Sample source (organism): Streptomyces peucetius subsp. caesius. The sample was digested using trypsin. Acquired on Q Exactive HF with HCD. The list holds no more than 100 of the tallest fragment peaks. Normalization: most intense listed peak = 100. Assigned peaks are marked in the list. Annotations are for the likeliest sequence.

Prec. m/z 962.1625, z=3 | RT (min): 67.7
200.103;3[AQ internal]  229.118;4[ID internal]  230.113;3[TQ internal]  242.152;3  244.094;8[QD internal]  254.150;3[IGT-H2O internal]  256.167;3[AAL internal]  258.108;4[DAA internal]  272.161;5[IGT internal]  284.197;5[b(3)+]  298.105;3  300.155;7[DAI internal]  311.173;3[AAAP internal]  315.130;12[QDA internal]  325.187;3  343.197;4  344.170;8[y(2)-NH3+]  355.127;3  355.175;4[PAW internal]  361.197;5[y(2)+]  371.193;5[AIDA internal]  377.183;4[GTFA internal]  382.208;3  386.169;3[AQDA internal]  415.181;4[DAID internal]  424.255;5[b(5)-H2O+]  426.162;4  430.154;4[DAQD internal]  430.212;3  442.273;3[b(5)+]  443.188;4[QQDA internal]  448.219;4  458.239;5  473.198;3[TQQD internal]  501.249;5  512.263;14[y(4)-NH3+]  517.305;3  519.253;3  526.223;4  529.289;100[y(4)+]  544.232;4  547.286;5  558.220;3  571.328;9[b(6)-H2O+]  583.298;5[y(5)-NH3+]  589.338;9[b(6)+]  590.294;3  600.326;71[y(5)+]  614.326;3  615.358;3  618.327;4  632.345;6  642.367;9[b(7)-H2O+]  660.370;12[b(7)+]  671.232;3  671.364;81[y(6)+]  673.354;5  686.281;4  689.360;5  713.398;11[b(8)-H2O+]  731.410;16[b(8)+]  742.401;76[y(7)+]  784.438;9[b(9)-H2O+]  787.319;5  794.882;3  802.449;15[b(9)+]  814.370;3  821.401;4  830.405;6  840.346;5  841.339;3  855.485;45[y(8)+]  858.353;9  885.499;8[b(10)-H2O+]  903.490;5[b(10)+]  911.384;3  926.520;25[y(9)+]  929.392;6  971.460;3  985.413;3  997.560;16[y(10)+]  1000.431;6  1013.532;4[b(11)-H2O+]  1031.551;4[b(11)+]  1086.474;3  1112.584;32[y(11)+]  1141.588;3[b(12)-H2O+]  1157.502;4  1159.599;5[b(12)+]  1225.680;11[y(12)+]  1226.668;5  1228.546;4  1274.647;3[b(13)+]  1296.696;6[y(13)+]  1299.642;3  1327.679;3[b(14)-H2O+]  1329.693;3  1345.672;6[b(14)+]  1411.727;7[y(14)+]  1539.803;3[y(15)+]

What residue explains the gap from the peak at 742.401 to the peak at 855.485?
Observed difference: 113.084. Matching residue: leucine or isoleucine (L/I). Residue mass: 113.084.

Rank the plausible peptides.
AVIGTFAAATQQDAQDAIDAALAAAPAWR, probability 99%

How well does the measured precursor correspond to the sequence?
The error is +4.9 ppm relative to the theoretical m/z of 962.1578.